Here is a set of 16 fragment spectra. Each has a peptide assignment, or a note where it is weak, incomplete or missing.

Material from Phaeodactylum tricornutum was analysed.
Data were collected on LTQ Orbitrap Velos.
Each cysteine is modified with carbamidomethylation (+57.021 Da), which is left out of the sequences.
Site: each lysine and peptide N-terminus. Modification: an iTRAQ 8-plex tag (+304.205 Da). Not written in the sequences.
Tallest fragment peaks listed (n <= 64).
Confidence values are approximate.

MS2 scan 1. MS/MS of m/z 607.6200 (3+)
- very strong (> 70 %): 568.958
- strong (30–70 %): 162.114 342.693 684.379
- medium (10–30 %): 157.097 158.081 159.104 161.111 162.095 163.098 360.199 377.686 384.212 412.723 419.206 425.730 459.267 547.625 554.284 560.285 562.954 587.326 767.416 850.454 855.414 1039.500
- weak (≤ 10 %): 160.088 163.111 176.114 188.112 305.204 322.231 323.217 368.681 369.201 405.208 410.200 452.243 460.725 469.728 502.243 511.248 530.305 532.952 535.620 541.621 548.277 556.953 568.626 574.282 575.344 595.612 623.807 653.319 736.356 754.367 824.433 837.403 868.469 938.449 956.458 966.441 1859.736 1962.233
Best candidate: M(ox)SNTTTT(ph)PGAVQGR
Probability: 98%
PTMs: oxidation on M1 and phosphorylation on T7; Precursor mass error: -3.3 ppm; Order not shown by the fragments: S2-N3, Q12-R14
Interpreted peaks: y7(2+) = 342.693, y3 = 360.199, y8-H3PO4(2+) = 384.212, b1 = 452.243, y4 = 459.267, y5 = 530.305, y6 = 587.326, b3 = 653.319, y7 = 684.379, b4-H2O = 736.356, b4 = 754.367, y8-H3PO4 = 767.416, b5-H2O = 837.403, b5 = 855.414, y9-H3PO4 = 868.469, b6-H2O = 938.449, b6 = 956.458, y9 = 966.441, b7-H3PO4 = 1039.500

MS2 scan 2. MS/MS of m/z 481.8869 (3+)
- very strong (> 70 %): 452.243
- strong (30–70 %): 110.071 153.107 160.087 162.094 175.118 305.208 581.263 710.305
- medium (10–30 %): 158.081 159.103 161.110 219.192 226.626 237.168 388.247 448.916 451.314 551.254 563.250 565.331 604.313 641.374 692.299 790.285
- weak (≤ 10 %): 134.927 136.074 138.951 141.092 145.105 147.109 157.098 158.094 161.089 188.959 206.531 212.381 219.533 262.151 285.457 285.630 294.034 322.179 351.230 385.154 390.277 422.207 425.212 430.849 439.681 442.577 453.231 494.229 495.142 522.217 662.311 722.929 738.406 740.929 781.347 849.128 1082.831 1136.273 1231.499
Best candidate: M(ox)LAESS(ph)YSR
Probability: 85%
Also possible: M(ox)LAES(ph)SYSR [15%]
The doubt is over which residue is modified.
PTMs: oxidation on M1 and phosphorylation on S6; Precursor mass error: -2.1 ppm; Order not shown by the fragments: A3-S6
Interpreted peaks under the best match: imm. Y = 136.074, y1-NH3 = 158.094, y1 = 175.118, y2 = 262.151, tag ion = 305.208, y3 = 425.212, b1 = 452.243, y4-H3PO4 = 494.229, b2 = 565.331, y5-H3PO4 = 581.263, y6-H3PO4 = 710.305, y7-H3PO4 = 781.347, y6-H2O = 790.285

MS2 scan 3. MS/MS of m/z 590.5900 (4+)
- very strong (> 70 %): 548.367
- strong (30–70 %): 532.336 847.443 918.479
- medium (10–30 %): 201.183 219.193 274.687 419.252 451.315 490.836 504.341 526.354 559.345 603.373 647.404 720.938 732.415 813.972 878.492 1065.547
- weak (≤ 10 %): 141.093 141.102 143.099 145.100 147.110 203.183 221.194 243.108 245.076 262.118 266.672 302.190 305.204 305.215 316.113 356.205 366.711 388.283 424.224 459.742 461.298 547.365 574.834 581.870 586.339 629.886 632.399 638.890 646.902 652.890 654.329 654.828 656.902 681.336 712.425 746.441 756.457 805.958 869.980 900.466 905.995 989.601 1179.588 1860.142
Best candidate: NLAEDAFNQAKPK with an M+1 precursor
Probability: 99%
PTMs: only the fixed ones; Order not shown by the fragments: none
Interpreted peaks: int. NQ = 243.108, int. ED = 245.076, int. FN = 262.118, y2(2+) = 274.687, tag ion = 305.215, int. AED = 316.113, b1 = 419.252, y1 = 451.315, y3(2+) = 490.836, a2 = 504.341, y4(2+) = 526.354, b2 = 532.336, y2 = 548.367, y5-NH3(2+) = 581.870, b3 = 603.373, int. QAK = 632.399, y6-NH3(2+) = 638.890, y6(2+) = 647.404, y7-NH3(2+) = 712.425, y7(2+) = 720.938, b4 = 732.415, int. NQAK = 746.441, y8(2+) = 756.457, y9(2+) = 813.972, b5 = 847.443, y10-NH3(2+) = 869.980, y10(2+) = 878.492, b6-H2O = 900.466, b11(2+) = 905.995, b6 = 918.479, b7 = 1065.547, b8 = 1179.588

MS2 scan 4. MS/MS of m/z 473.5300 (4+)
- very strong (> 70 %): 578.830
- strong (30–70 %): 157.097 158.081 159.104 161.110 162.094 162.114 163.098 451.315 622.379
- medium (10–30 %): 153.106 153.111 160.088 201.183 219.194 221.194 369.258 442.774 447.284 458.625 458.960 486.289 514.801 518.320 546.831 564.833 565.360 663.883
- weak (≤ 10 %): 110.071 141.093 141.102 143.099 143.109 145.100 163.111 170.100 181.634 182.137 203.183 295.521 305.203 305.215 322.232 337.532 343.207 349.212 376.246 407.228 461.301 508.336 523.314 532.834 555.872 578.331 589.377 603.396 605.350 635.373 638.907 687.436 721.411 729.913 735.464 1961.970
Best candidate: KM(ox)SGQLGNK
Probability: 99%
PTMs: oxidation on M2; Precursor mass error: -11.4 ppm; Order not shown by the fragments: none
Interpreted peaks: tag ion = 305.215, b1(2+) = 369.258, b2(2+) = 442.774, y1 = 451.315, b3(2+) = 486.289, b4(2+) = 514.801, y2 = 565.360, b5(2+) = 578.830, y3-NH3 = 605.350, y3 = 622.379, b6(2+) = 635.373, b7(2+) = 663.883, y4 = 735.464

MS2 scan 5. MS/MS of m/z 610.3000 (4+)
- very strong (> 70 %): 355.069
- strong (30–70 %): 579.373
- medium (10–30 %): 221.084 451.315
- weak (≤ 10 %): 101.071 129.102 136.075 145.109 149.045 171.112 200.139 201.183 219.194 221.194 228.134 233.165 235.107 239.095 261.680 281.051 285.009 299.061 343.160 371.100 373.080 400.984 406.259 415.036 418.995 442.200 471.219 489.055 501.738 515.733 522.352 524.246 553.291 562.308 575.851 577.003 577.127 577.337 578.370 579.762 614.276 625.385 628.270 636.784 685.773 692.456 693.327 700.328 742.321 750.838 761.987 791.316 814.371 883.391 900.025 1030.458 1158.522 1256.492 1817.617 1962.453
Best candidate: TM(ox)M(ox)NS(ph)FQNLDFIGAK with an M+1 precursor
Probability: 99%
PTMs: oxidation on M2, oxidation on M3 and phosphorylation on S5; Order not shown by the fragments: S5-Q7, N8-F11
Interpreted peaks: imm. Q = 101.071, y2(2+) = 261.680, int. NLD = 343.160, b1 = 406.259, y1 = 451.315, int. QNLD = 471.219, y2 = 522.352, b2 = 553.291, y3 = 579.373, y4 = 692.456, b3 = 700.328, b4 = 814.371, b5-H3PO4 = 883.391, b6-H3PO4 = 1030.458, b7-H3PO4 = 1158.522, b7 = 1256.492

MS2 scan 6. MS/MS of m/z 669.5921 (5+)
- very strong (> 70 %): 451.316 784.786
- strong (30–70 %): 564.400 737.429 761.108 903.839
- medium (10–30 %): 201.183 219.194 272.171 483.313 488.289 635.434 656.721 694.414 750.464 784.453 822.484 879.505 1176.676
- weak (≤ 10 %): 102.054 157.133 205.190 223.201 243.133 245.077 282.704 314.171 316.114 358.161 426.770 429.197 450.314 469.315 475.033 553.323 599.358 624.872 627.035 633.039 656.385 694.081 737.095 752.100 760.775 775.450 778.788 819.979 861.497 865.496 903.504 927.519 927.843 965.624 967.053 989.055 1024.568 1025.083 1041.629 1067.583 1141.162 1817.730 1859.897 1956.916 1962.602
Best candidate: DKIPADDKTALEAAIEDAIK
Probability: 99%
PTMs: only the fixed ones; Precursor mass error: -2.4 ppm; Order not shown by the fragments: D1-K2, P4-D6, D7-K8
Interpreted peaks: imm. E = 102.054, int. LE = 243.133, int. ED = 245.077, y2(2+) = 282.704, int. ALE = 314.171, int. EDA = 316.114, int. IED = 358.161, b2(2+) = 426.770, int. AIED = 429.197, y1 = 451.316, b3(2+) = 483.313, y6-NH3(2+) = 488.289, y2 = 564.400, b8(3+) = 599.358, b6(2+) = 624.872, b9(3+) = 633.039, y3 = 635.434, b10(3+) = 656.721, b11(3+) = 694.414, b12(3+) = 737.429, y4 = 750.464, b13(3+) = 761.108, b14(3+) = 784.786, b15(3+) = 822.484, y5-H2O = 861.497, b16(3+) = 865.496, y5 = 879.505, b17(3+) = 903.839, b18(3+) = 927.519, b18(3+)+i = 927.843, b3 = 965.624, b13(2+) = 1141.162, b14(2+) = 1176.676

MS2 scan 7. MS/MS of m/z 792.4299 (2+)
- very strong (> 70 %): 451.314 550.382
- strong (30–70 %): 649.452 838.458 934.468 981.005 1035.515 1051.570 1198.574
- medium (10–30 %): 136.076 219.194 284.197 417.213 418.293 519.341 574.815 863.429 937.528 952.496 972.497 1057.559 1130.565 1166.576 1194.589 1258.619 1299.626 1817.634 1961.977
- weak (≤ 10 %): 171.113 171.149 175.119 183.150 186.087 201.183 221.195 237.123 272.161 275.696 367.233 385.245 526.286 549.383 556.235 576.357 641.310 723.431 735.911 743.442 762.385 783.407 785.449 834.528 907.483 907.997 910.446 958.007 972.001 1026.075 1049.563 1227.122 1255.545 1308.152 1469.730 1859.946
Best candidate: LMY(ph)ELVK
Probability: 99%
PTMs: phosphorylation on Y3; Precursor mass error: -12.8 ppm; Order not shown by the fragments: M2-L5
Interpreted peaks: imm. Y = 136.076, b1 = 418.293, y1 = 451.314, y2 = 550.382, parent-H3PO4(2+) = 743.442, y6 = 1166.576

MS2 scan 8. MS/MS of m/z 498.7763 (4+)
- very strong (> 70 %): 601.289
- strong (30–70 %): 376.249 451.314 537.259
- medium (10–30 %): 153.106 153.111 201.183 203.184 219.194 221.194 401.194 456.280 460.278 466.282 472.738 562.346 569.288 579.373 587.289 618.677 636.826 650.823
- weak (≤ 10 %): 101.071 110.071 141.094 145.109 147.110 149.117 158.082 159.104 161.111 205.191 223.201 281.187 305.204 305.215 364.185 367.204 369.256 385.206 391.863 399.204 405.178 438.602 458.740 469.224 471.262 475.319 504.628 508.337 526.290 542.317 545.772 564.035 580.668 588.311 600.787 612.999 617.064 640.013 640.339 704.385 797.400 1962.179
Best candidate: M(ox)HAHFEQVIQK
Probability: 99%
PTMs: oxidation on M1; Precursor mass error: -5.6 ppm; Order not shown by the fragments: M1-H4
Interpreted peaks: imm. Q = 101.071, imm. H = 110.071, tag ion = 305.215, b4(2+) = 399.204, b7(3+) = 401.194, int. FEQ = 405.178, y1 = 451.314, b5(2+) = 472.738, b6(2+) = 537.259, y2-NH3 = 562.346, y2 = 579.373, b7(2+) = 601.289, b8(2+) = 650.823, b4 = 797.400

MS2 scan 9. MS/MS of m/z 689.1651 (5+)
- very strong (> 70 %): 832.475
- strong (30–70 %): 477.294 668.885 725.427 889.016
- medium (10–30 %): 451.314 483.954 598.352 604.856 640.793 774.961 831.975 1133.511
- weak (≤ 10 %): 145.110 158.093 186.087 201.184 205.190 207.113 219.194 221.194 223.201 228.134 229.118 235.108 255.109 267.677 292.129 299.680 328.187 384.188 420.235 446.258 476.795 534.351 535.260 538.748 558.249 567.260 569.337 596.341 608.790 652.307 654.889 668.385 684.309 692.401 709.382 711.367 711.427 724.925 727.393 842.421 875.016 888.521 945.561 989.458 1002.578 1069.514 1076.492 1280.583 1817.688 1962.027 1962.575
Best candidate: N(deam)TKPSAQLVDLINASFGSM(ox)DEM(ox)K
Probability: 90%
PTMs: deamidation on N1, oxidation on M19 and oxidation on M22; Precursor mass error: -1.3 ppm; Order not shown by the fragments: T2-K3, P4-S5
Interpreted peaks: int. NA-CO = 158.093, int. NA = 186.087, int. SF-CO = 207.113, int. IN = 228.134, int. DL = 229.118, int. SF = 235.108, y2-CH4SO(2+) = 267.677, int. SFG = 292.129, y2(2+) = 299.680, int. LVD = 328.187, int. PSAQ = 384.188, b1 = 420.235, y1 = 451.314, b3(2+) = 477.294, y2-CH4SO = 534.351, y7-CH4SO(2+) = 535.260, y6(2+) = 538.748, y7-H2O(2+) = 558.249, y7(2+) = 567.260, b5(2+) = 569.337, b6-NH3(2+) = 596.341, y2 = 598.352, b6(2+) = 604.856, y8-CH4SO(2+) = 608.790, y8(2+) = 640.793, y9-CH4SO(2+) = 652.307, b7(2+) = 668.885, y9(2+) = 684.309, y3-H2O = 709.382, b8(2+) = 725.427, y3 = 727.393, b9(2+) = 774.961, b10(2+) = 832.475, y4 = 842.421, b11(2+) = 889.016, b12(2+) = 945.561, y5 = 989.458, b13(2+) = 1002.578, y7-CH4SO = 1069.514, y6 = 1076.492, y7 = 1133.511, y8 = 1280.583

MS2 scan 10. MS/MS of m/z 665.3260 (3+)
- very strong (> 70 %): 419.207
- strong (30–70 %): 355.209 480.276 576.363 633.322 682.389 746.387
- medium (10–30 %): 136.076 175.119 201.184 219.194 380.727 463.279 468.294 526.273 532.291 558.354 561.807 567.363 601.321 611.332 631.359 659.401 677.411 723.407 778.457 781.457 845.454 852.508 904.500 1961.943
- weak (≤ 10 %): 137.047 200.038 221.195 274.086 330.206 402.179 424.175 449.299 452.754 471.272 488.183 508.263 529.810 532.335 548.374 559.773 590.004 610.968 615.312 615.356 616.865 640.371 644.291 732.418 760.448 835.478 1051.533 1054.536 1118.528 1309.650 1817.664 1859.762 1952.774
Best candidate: GTITTGS(ph)M(ox)VDVIPM(ox)R
Probability: 85%
Also possible: GTITTGS(ph)M(ox)VDVIP(ox)MR [10%]
The doubt is over which residue is modified.
PTMs: phosphorylation on S7, oxidation on M8 and oxidation on M14; Precursor mass error: -0.3 ppm; Order not shown by the fragments: G1-T2, S7-M8, P13-M14
Interpreted peaks under the best match: y1 = 175.119, y3-CH4SO = 355.209, y3-NH3 = 402.179, y3 = 419.207, b2 = 463.279, y4-CH4SO = 468.294, y4 = 532.291, a3 = 548.374, b3-H2O = 558.354, y10-H3PO4(2+) = 559.773, y5-CH4SO = 567.363, b3 = 576.363, y5 = 631.359, b4-H2O = 659.401, b4 = 677.411, y6-CH4SO = 682.389, y6 = 746.387, b5-H2O = 760.448, b5 = 778.457, y7-CH4SO = 781.457, b6 = 835.478, y7 = 845.454, b7-H3PO4 = 904.500, b8-H3PO4 = 1051.533, y10-H3PO4 = 1118.528

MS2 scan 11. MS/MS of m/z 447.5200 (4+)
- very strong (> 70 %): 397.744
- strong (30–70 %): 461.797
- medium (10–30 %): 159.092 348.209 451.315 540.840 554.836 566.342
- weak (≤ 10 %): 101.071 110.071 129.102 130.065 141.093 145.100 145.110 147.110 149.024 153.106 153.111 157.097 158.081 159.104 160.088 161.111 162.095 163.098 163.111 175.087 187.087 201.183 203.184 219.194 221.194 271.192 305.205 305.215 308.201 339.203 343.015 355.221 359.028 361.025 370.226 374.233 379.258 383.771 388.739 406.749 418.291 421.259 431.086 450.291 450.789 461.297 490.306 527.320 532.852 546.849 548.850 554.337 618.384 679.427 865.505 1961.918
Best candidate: GKAQDLDK
Probability: 99%
PTMs: only the fixed ones; Precursor mass error: -11.6 ppm; Order not shown by the fragments: G1-D5
Interpreted peaks: imm. Q = 101.071, tag ion = 305.215, y1 = 451.315, b5(2+) = 554.836, y2 = 566.342, y3 = 679.427

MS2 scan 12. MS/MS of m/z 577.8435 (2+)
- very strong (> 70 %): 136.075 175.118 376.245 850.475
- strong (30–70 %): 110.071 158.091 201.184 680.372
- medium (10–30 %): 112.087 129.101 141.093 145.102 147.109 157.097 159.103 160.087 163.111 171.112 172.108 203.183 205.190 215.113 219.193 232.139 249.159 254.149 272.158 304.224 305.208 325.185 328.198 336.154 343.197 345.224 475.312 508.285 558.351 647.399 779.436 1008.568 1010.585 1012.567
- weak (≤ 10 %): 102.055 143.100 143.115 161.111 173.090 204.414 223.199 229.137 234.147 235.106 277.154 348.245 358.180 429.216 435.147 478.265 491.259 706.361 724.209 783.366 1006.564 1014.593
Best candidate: AVTAYLGR
Probability: 99%
PTMs: only the fixed ones; Precursor mass error: -3.3 ppm; Order not shown by the fragments: T3-A4
Interpreted peaks: imm. R-NH3 = 112.087, imm. Y = 136.075, int. LG-CO = 143.115, y1-NH3 = 158.091, int. LG = 171.112, int. TA = 173.090, y1 = 175.118, y2-NH3 = 215.113, y2 = 232.139, int. AY = 235.106, int. YL-CO = 249.159, int. VTA-H2O = 254.149, int. VTA = 272.158, int. YL = 277.154, tag ion = 305.208, y3-NH3 = 328.198, int. TAY = 336.154, y3 = 345.224, b1 = 376.245, b2 = 475.312, y4-NH3 = 491.259, y4 = 508.285, b3-H2O = 558.351, b4 = 647.399, y6 = 680.372, y7 = 779.436

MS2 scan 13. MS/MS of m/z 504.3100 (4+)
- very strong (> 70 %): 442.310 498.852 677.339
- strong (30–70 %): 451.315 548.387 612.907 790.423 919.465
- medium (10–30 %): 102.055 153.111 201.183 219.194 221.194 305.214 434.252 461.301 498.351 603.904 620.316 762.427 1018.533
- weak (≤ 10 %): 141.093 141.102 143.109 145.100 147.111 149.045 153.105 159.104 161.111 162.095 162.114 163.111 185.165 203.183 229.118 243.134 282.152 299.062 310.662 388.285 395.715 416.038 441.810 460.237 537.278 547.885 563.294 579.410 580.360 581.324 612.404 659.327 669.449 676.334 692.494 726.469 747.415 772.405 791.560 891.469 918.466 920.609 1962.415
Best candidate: EEGGLEVIKK
Probability: 99%
PTMs: only the fixed ones; Precursor mass error: -6.4 ppm; Order not shown by the fragments: none
Interpreted peaks: imm. E = 102.055, int. EV = 229.118, int. LE = 243.134, tag ion = 305.214, b1 = 434.252, y2(2+) = 442.310, y1 = 451.315, y3(2+) = 498.852, y4(2+) = 548.387, b2 = 563.294, y5-H2O(2+) = 603.904, y5(2+) = 612.907, b3 = 620.316, b4-H2O = 659.327, y6(2+) = 669.449, b4 = 677.339, y8(2+) = 726.469, a5 = 762.427, b5-H2O = 772.405, b5 = 790.423, a6 = 891.469, b6 = 919.465, b7 = 1018.533

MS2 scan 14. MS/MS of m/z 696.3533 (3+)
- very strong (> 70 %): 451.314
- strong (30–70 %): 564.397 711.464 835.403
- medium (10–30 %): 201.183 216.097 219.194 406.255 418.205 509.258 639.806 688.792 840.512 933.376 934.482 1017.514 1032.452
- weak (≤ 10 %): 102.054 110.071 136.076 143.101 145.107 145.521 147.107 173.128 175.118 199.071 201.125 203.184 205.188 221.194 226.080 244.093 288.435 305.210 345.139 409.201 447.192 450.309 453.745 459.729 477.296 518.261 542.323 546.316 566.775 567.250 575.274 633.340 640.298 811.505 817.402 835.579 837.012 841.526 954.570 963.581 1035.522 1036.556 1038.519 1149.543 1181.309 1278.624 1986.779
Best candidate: TAS(ph)SSDVTNEFLK
Probability: 55%
Also possible: TASS(ph)SDVTNEFLK [25%]; TASSS(ph)DVTNEFLK [15%]
The doubt is over which residue is modified.
Interpreted peaks under the best match: imm. E = 102.054, int. VT-CO = 173.128, int. VT = 201.125, int. TN = 216.097, int. NE-H2O = 226.080, int. NE = 244.093, tag ion = 305.210, int. TNE = 345.139, b1 = 406.255, y1 = 451.314, b2 = 477.296, b3-H3PO4 = 546.316, y2 = 564.397, b4-H3PO4 = 633.340, y3 = 711.464, b6-H3PO4 = 835.403, y4 = 840.512, y4+i = 841.526, b6 = 933.376, b7-H3PO4 = 934.482, y5 = 954.570, b7 = 1032.452, b8-H3PO4 = 1035.522, b9-H3PO4 = 1149.543, b10-H3PO4 = 1278.624

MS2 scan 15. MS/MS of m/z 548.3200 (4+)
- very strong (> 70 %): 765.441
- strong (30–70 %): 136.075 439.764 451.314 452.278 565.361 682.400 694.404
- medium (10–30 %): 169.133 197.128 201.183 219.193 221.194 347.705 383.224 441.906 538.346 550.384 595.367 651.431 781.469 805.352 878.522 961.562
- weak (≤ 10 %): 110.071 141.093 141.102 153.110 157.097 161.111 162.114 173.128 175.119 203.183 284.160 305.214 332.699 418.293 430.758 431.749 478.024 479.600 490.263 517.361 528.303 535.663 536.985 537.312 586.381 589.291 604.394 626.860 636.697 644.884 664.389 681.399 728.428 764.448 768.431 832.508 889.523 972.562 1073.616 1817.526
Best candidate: no peptide assigned

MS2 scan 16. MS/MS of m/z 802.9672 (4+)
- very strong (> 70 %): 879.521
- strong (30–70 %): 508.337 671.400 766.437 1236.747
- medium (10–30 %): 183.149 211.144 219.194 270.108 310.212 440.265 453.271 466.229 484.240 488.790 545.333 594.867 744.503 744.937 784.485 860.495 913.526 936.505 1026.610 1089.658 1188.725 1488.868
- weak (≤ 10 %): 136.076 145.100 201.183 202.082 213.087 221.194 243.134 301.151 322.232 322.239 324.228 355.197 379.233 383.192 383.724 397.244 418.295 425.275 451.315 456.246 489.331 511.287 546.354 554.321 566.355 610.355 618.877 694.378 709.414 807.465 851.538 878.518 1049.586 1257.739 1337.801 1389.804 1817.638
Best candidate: LAGYGLPLVSNVPDGLTPLLEIYGK with an M+1 precursor
Probability: 99%
PTMs: only the fixed ones; Order not shown by the fragments: P7-L8, S10-N11, P13-L16, P18-L19
Interpreted peaks: imm. Y = 136.076, int. LP-CO = 183.149, int. SN = 202.082, int. LP = 211.144, int. PD = 213.087, int. LE = 243.134, int. PDG = 270.108, int. VSN = 301.151, int. PLV = 310.212, int. LPL = 324.228, int. PDGL = 383.192, int. PLVS = 397.244, b1 = 418.295, int. LTPL = 425.275, y1 = 451.315, int. PLLE = 453.271, int. PDGLT = 484.240, b2 = 489.331, y2 = 508.337, int. PLVSN = 511.287, b3 = 546.354, int. PLLEI = 566.355, int. PLVSNV = 610.355, y8(2+) = 618.877, y3 = 671.400, b4 = 709.414, b5 = 766.437, y4 = 784.485, a6 = 851.538, y13(2+) = 860.495, b6 = 879.521, y5 = 913.526, y6 = 1026.610, b8 = 1089.658, b9 = 1188.725, y8 = 1236.747, b10-H2O = 1257.739, y9 = 1337.801, b11 = 1389.804, b12 = 1488.868